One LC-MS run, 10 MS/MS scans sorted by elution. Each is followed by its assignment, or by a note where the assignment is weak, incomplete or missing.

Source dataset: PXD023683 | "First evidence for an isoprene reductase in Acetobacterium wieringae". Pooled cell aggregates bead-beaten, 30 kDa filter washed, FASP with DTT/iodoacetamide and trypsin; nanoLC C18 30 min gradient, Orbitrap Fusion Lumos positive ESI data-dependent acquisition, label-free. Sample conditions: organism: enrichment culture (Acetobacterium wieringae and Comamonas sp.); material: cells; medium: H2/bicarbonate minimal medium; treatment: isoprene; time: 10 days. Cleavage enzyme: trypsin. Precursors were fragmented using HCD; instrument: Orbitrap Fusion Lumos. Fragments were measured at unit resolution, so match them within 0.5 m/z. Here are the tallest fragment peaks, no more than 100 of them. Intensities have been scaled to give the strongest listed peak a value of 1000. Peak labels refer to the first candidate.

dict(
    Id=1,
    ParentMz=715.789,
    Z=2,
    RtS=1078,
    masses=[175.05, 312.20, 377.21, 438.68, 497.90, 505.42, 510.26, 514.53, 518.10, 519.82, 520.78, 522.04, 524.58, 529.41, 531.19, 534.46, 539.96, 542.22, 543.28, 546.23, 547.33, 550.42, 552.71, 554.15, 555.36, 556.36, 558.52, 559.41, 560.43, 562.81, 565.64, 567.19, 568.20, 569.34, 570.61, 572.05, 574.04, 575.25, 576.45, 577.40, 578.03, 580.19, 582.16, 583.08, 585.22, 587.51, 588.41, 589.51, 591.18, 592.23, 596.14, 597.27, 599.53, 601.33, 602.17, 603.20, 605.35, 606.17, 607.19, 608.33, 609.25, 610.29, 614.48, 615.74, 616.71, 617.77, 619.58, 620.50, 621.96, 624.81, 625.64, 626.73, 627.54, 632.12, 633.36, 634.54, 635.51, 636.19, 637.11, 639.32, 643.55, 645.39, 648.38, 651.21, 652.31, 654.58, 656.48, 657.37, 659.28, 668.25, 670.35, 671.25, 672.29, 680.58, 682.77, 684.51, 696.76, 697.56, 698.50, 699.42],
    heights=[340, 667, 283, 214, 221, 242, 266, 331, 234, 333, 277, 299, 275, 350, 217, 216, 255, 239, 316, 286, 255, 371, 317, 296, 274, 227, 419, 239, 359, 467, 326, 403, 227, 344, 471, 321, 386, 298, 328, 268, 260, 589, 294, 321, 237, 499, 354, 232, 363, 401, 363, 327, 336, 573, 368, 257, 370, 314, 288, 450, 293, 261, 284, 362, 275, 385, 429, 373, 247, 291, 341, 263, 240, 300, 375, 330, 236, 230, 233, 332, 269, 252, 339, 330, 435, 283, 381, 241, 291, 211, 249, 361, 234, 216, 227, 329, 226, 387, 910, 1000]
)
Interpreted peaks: no assignments
Best hit: no reliable match

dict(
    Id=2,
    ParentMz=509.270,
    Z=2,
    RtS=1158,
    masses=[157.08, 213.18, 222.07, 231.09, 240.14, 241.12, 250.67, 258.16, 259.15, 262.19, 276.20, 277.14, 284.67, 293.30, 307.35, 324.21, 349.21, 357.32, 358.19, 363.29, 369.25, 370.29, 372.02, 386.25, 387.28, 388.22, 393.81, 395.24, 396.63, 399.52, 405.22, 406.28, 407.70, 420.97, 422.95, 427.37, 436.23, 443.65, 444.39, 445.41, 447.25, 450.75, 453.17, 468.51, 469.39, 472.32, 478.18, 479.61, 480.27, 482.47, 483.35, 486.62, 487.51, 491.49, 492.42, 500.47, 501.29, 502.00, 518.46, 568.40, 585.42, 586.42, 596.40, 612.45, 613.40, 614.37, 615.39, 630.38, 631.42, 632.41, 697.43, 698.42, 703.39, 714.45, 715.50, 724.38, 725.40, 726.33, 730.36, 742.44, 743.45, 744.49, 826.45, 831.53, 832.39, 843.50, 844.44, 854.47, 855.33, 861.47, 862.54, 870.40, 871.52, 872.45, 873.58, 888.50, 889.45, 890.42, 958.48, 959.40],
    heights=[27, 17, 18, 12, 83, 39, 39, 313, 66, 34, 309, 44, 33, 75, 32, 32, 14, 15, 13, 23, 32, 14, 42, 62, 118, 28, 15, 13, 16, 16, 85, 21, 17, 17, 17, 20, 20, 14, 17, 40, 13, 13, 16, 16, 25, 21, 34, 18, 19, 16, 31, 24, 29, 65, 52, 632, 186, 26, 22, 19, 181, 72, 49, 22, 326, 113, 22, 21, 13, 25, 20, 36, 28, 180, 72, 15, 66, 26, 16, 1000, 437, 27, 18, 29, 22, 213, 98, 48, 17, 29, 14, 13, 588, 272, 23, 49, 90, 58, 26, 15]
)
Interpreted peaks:
m/z 276.20: y2 +EK
m/z 405.22: y3 +E
m/z 632.41: y5 +NI
m/z 861.47: y7 +TQ
m/z 258.16: b2 +RT
m/z 386.25: b3 +Q
m/z 613.40: b5 +NI
m/z 742.44: b6 +E
m/z 871.52: b7 +E
m/z 387.28: y3-H2O
m/z 240.14: b2-H2O
m/z 369.25: b3-NH3
m/z 483.35: b4-NH3
m/z 596.40: b5-NH3
m/z 725.40: b6-NH3
m/z 854.47: b7-NH3
m/z 472.32: a4
m/z 585.42: a5
m/z 714.45: a6
m/z 843.50: y7-H2O or a7
m/z 500.47: precursor-H2O++
m/z 406.28: y3 isotope
m/z 726.33: b6-NH3 isotope
m/z 743.45: b6 isotope
m/z 855.33: b7-NH3 isotope
m/z 862.54: y7 isotope
m/z 872.45: b7 isotope
Best hit: RTQNIEEK (confident, 98%)
Molecular formula: C41H72N14O16

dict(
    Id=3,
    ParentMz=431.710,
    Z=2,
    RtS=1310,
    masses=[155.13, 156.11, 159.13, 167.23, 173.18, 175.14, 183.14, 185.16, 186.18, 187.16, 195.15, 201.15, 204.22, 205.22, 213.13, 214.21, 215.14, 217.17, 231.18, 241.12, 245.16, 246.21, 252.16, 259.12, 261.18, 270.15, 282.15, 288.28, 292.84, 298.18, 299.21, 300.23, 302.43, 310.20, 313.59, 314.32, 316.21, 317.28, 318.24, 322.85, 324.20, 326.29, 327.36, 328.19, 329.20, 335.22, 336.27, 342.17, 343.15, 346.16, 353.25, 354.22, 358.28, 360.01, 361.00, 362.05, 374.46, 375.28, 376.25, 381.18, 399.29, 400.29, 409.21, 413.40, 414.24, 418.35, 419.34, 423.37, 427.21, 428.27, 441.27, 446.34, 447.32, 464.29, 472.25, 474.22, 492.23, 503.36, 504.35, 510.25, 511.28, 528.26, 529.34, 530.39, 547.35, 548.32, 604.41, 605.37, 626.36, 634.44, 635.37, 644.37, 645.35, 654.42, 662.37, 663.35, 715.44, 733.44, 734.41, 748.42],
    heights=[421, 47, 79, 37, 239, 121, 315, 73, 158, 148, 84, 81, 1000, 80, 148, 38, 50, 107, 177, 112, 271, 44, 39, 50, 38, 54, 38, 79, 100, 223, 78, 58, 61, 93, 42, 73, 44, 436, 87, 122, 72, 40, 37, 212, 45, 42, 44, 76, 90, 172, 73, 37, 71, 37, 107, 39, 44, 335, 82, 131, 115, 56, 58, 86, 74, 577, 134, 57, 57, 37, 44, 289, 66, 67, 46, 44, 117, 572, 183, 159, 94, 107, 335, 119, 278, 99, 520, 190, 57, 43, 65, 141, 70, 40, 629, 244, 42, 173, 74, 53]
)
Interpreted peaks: no assignments
Best hit: not identified

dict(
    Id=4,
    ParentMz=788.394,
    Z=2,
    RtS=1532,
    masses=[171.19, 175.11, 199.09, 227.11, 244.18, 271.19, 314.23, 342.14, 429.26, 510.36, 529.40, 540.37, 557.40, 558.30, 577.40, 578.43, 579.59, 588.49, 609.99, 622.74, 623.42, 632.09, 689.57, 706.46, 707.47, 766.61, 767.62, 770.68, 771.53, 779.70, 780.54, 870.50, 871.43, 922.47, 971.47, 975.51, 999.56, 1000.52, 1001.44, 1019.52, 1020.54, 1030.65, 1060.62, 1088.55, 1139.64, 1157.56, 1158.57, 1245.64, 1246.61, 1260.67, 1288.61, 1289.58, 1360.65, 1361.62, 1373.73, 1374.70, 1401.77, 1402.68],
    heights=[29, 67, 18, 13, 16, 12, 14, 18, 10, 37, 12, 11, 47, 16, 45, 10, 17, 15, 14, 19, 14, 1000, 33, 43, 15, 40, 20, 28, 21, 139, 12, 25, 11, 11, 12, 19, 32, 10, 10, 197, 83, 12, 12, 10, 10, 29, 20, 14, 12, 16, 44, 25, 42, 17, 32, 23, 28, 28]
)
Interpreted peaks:
m/z 175.11: y1 +R
m/z 577.40: y5
m/z 706.46: y6 +E
m/z 1019.52: y9 +PSE
m/z 510.36: y9++
m/z 632.09: y11++ +SR
m/z 557.40: b5
m/z 870.50: b8 +PSE
m/z 999.56: b9 +E
m/z 1288.61: b12 +GTM
m/z 1401.77: b13 +I
m/z 1360.65: y12-NH3
m/z 171.19: a2
m/z 1373.73: a13
m/z 779.70: precursor-H2O++
m/z 558.30: b5 isotope
m/z 578.43: y5 isotope
m/z 707.47: y6 isotope
m/z 871.43: b8 isotope
m/z 1000.52: b9 isotope
m/z 1020.54: y9 isotope
m/z 1289.58: b12 isotope
m/z 1361.62: y12-NH3 isotope
m/z 1402.68: b13 isotope
Best hit: VVDSRPSEEGTMIR (confident, 99%)
Molecular formula: C64H110N20O24S

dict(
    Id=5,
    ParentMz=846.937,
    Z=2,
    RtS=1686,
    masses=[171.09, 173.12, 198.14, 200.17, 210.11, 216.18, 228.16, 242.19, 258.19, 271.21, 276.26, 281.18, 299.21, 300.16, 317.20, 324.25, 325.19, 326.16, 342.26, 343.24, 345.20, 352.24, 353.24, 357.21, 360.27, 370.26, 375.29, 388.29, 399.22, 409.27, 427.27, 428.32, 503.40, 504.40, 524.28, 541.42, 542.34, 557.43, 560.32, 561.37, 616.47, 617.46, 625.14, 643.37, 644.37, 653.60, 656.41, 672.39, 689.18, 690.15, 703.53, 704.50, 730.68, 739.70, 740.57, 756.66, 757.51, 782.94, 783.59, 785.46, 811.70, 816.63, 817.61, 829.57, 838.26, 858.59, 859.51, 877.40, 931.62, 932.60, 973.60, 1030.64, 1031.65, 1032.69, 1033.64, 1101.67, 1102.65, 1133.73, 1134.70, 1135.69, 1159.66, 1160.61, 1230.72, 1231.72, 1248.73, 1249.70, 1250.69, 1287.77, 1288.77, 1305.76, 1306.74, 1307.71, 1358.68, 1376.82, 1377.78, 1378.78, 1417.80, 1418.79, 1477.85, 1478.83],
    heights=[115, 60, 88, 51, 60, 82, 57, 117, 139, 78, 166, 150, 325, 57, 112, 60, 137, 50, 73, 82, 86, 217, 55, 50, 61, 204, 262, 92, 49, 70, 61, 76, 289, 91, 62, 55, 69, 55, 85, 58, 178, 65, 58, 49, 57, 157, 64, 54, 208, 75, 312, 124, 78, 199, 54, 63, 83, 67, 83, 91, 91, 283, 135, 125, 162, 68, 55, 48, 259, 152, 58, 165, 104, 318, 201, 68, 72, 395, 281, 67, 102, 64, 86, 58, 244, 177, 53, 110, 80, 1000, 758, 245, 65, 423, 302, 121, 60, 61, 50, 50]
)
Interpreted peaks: no assignments
Best hit: unidentified

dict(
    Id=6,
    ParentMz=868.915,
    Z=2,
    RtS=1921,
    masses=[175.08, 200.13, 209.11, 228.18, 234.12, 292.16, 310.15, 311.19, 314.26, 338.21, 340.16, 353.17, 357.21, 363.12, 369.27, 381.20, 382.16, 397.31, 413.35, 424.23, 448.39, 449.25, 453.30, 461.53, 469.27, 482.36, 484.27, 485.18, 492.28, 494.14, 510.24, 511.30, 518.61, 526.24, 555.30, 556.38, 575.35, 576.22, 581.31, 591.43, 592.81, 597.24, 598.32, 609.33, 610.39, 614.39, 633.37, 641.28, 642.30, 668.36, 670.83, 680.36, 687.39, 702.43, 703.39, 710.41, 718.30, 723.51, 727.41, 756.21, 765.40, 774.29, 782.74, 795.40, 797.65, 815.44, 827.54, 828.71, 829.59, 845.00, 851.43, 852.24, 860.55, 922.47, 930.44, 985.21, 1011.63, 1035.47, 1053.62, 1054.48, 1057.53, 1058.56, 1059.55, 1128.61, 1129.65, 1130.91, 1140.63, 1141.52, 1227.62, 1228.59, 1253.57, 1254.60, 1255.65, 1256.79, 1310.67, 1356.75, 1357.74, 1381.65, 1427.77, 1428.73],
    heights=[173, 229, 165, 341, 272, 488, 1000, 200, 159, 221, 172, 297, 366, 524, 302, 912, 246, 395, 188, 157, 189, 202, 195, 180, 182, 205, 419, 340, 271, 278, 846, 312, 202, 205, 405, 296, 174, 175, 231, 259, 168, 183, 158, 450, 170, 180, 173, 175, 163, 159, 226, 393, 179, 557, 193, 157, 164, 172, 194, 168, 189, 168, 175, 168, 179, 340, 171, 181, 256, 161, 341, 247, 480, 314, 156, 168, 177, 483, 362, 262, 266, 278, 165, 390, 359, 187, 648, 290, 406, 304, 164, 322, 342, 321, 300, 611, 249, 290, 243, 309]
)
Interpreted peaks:
m/z 234.12: y2 +SK
m/z 397.31: y3 +Y
m/z 484.27: y4 +S
m/z 555.30: y5 +A
m/z 702.43: y6 +F
m/z 815.44: y7 +L
m/z 1057.53: y9 +NQ
m/z 1128.61: y10 +A
m/z 1227.62: y11 +V
m/z 614.39: y11++
m/z 1356.75: y12 +E
m/z 1427.77: y13 +A
m/z 310.15: b3 +GDH
m/z 381.20: b4 +A
m/z 510.24: b5 +E
m/z 609.33: b6 +V
m/z 680.36: b7 +A
m/z 922.47: b9 +NQ
m/z 1035.47: b10 +L
m/z 1253.57: b12 +FA
m/z 292.16: b3-H2O
m/z 363.12: b4-H2O
m/z 492.28: b5-H2O
m/z 353.17: a4
m/z 581.31: a6
m/z 382.16: b4 isotope
m/z 511.30: b5 isotope
m/z 610.39: b6 isotope
m/z 703.39: y6 isotope
m/z 1228.59: y11 isotope
m/z 1357.74: y12 isotope
Best hit: GDHAEVANQLFASYSK (confident, 99%)
Molecular formula: C76H113N21O26

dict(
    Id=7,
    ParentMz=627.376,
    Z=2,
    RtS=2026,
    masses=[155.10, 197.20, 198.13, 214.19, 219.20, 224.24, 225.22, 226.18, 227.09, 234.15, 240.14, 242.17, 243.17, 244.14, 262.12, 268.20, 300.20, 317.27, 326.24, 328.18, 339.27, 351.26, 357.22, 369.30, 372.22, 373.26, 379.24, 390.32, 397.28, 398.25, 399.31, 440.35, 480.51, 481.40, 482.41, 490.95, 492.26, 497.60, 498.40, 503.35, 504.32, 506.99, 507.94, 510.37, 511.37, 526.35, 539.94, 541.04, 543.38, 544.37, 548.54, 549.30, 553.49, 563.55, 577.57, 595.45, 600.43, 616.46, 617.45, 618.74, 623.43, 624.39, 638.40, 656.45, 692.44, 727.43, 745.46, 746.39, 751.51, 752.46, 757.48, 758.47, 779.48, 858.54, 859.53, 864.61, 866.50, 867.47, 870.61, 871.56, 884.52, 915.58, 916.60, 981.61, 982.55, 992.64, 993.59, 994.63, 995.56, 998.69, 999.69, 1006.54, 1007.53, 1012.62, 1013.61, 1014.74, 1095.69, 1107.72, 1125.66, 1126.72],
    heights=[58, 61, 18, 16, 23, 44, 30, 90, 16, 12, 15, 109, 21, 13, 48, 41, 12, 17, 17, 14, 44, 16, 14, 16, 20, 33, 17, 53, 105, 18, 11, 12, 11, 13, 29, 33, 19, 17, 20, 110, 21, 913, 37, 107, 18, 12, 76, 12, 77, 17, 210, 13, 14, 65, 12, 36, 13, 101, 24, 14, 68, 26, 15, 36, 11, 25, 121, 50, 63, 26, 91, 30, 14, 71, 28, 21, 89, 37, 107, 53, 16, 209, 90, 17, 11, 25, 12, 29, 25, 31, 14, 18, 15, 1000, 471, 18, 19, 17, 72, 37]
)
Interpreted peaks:
m/z 262.12: y2 +DK
m/z 390.32: y3 +Q
m/z 503.35: y4 +L
m/z 616.46: y5 +I
m/z 745.46: y6 +E
m/z 858.54: y7 +I
m/z 915.58: y8 +G
m/z 1012.62: y9 +P
m/z 506.99: y9++
m/z 1125.66: y10 +L
m/z 563.55: y10++
m/z 242.17: b2 +KL
m/z 339.27: b3 +P
m/z 751.51: b7
m/z 864.61: b8 +L
m/z 992.64: b9 +Q
m/z 727.43: y6-H2O
m/z 994.63: y9-H2O
m/z 224.24: b2-H2O
m/z 504.32: y4 isotope
m/z 617.45: y5 isotope
m/z 746.39: y6 isotope
m/z 752.46: b7 isotope
m/z 859.53: y7 isotope
m/z 916.60: y8 isotope
m/z 993.59: b9 isotope
m/z 1013.61: y9 isotope
m/z 1126.72: y10 isotope
Best hit: KLPGIEILQDK (confident, 99%)
Molecular formula: C57H100N14O17

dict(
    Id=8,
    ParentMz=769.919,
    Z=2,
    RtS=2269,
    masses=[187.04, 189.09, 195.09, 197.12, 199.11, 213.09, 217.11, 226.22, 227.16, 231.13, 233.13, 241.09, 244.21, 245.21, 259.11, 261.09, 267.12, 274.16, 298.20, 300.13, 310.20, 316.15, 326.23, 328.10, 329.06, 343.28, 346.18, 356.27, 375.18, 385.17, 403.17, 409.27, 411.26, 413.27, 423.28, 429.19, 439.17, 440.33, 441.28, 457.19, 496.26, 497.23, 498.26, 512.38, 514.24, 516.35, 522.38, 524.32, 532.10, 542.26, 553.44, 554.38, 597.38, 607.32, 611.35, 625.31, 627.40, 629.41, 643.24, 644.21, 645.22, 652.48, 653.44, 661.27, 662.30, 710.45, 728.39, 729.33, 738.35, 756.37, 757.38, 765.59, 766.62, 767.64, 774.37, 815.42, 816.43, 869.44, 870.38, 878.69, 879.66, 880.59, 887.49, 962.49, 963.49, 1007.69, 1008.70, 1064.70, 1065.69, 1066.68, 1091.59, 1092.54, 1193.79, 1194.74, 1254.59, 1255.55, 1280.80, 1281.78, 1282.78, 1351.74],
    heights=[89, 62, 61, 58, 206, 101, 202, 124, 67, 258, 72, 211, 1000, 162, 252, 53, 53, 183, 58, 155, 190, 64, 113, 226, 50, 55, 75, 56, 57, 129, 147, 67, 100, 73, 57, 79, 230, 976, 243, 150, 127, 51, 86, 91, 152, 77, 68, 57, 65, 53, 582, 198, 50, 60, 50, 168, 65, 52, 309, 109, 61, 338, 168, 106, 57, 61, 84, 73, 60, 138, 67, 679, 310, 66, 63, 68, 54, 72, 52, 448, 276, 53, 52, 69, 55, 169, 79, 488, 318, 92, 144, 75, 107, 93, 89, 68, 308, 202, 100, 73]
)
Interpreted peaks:
m/z 244.21: y2 +PK
m/z 343.28: y3 +V
m/z 440.33: y4 +P
m/z 553.44: y5 +L
m/z 652.48: y6 +V
m/z 765.59: y7 +L
m/z 878.69: y8 +I
m/z 1007.69: y9 +E
m/z 1064.70: y10 +G
m/z 1193.79: y11 +E
m/z 597.38: y11++
m/z 1280.80: y12 +S
m/z 259.11: b2 +EE
m/z 346.18: b3 +S
m/z 532.10: b5 +EG
m/z 661.27: b6 +E
m/z 774.37: b7 +I
m/z 887.49: b8 +L
m/z 226.22: y2-H2O
m/z 326.23: y3-NH3
m/z 423.28: y4-NH3
m/z 241.09: b2-H2O
m/z 328.10: b3-H2O
m/z 457.19: b4-H2O
m/z 514.24: b5-H2O
m/z 643.24: b6-H2O
m/z 756.37: b7-H2O
m/z 869.44: b8-H2O
m/z 231.13: a2
m/z 441.28: y4 isotope
m/z 554.38: y5 isotope
m/z 644.21: b6-H2O isotope
m/z 653.44: y6 isotope
m/z 662.30: b6 isotope
m/z 757.38: b7-H2O isotope
m/z 766.62: y7 isotope
m/z 870.38: b8-H2O isotope
m/z 879.66: y8 isotope
m/z 1008.70: y9 isotope
m/z 1065.69: y10 isotope
m/z 1194.74: y11 isotope
m/z 1281.78: y12 isotope
Best hit: EESEGEILVLPVPK (confident, 99%)
Molecular formula: C69H115N15O24

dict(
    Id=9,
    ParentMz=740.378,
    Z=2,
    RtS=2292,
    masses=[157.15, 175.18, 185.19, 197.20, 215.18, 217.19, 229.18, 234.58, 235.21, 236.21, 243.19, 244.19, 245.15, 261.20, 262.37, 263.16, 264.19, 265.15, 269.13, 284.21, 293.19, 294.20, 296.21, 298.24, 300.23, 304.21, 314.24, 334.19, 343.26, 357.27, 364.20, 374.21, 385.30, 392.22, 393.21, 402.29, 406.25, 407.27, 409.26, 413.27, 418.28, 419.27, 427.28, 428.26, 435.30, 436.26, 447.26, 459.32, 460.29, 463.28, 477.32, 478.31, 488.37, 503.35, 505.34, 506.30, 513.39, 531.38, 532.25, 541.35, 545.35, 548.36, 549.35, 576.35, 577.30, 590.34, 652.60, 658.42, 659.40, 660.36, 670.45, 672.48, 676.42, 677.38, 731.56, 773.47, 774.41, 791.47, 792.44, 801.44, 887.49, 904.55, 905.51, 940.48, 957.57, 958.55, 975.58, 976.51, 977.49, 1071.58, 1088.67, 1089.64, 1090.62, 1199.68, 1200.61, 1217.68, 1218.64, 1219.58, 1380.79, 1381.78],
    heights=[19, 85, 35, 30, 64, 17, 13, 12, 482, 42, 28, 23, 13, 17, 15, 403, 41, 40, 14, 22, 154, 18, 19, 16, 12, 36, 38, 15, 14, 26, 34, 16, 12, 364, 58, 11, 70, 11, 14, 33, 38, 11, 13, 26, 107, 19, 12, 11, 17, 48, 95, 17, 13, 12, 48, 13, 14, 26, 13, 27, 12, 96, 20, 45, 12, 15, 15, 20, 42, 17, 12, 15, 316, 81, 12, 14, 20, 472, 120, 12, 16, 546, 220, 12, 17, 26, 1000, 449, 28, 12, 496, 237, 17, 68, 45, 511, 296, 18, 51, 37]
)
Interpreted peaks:
m/z 175.18: y1 +R
m/z 304.21: y2 +E
m/z 435.30: y3 +M
m/z 548.36: y4 +I
m/z 676.42: y5 +Q
m/z 791.47: y6 +D
m/z 904.55: y7 +L
m/z 975.58: y8 +A
m/z 1088.67: y9 +I
m/z 1217.68: y10 +E
m/z 1380.79: y11 +Y
m/z 263.16: b2 +VY
m/z 392.22: b3 +E
m/z 505.34: b4 +I
m/z 576.35: b5 +A
m/z 418.28: y3-NH3
m/z 531.38: y4-NH3
m/z 658.42: y5-H2O
m/z 659.40: y5-NH3
m/z 774.41: y6-NH3
m/z 958.55: y8-NH3
m/z 1199.68: y10-H2O
m/z 235.21: a2
m/z 364.20: a3
m/z 477.32: a4
m/z 393.21: b3 isotope
m/z 419.27: y3-NH3 isotope
m/z 436.26: y3 isotope
m/z 506.30: b4 isotope
m/z 549.35: y4 isotope
m/z 577.30: b5 isotope
m/z 660.36: y5-NH3 isotope
m/z 677.38: y5 isotope
m/z 792.44: y6 isotope
m/z 905.51: y7 isotope
m/z 976.51: y8 isotope
m/z 1089.64: y9 isotope
m/z 1218.64: y10 isotope
m/z 1381.78: y11 isotope
Best hit: VYEIALDQIMER (confident, 99%)
Molecular formula: C65H106N16O21S

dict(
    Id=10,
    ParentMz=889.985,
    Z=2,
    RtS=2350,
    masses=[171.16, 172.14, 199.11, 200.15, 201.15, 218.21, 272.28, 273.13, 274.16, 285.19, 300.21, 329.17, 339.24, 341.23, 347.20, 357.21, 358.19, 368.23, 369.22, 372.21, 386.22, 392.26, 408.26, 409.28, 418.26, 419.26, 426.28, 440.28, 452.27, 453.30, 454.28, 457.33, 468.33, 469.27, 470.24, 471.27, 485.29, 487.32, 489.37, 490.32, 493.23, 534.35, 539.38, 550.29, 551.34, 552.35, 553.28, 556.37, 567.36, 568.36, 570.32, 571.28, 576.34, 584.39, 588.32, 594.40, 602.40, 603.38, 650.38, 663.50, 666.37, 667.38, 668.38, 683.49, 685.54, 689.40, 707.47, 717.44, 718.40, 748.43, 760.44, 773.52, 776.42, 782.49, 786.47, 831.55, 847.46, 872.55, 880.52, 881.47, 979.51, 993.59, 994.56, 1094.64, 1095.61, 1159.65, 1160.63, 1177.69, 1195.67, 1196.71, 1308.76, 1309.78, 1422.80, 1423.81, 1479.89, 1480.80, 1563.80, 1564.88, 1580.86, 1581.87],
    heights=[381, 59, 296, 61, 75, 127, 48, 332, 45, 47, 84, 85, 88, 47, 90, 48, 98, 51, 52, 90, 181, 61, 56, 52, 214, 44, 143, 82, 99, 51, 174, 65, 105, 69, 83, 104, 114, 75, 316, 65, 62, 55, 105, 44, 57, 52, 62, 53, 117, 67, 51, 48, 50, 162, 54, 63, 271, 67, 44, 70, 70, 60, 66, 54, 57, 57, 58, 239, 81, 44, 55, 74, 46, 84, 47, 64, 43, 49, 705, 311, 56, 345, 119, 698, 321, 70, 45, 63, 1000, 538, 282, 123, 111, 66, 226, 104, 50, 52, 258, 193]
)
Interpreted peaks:
m/z 218.21: y2 +AK
m/z 347.20: y3 +E
m/z 418.26: y4 +A
m/z 489.37: y5 +A
m/z 602.40: y6 +I
m/z 717.44: y7 +D
m/z 880.52: y8 +Y
m/z 993.59: y9 +I
m/z 1094.64: y10 +T
m/z 1195.67: y11 +T
m/z 1308.76: y12 +L
m/z 1422.80: y13 +N
m/z 1479.89: y14 +G
m/z 1580.86: y15 +T
m/z 199.11: b2 +VV
m/z 300.21: b3 +T
m/z 357.21: b4 +G
m/z 471.27: b5 +N
m/z 584.39: b6 +L
m/z 685.54: b7 +T
m/z 786.47: b8 +T
m/z 201.15: y2-NH3
m/z 1563.80: y15-NH3
m/z 339.24: b4-H2O
m/z 454.28: b5-NH3
m/z 567.36: b6-NH3
m/z 668.38: b7-NH3
m/z 1159.65: b11-H2O
m/z 171.16: a2
m/z 272.28: a3
m/z 556.37: a6
m/z 329.17: y3-H2O or a4
m/z 419.26: y4 isotope
m/z 490.32: y5 isotope
m/z 603.38: y6 isotope
m/z 718.40: y7 isotope
m/z 881.47: y8 isotope
m/z 994.56: y9 isotope
m/z 1095.61: y10 isotope
m/z 1196.71: y11 isotope
m/z 1309.78: y12 isotope
m/z 1423.81: y13 isotope
m/z 1480.80: y14 isotope
m/z 1564.88: y15-NH3 isotope
m/z 1581.87: y15 isotope
Best hit: VVTGNLTTIYDIAAEAK (fairly confident, 90%)
Molecular formula: C79H131N19O27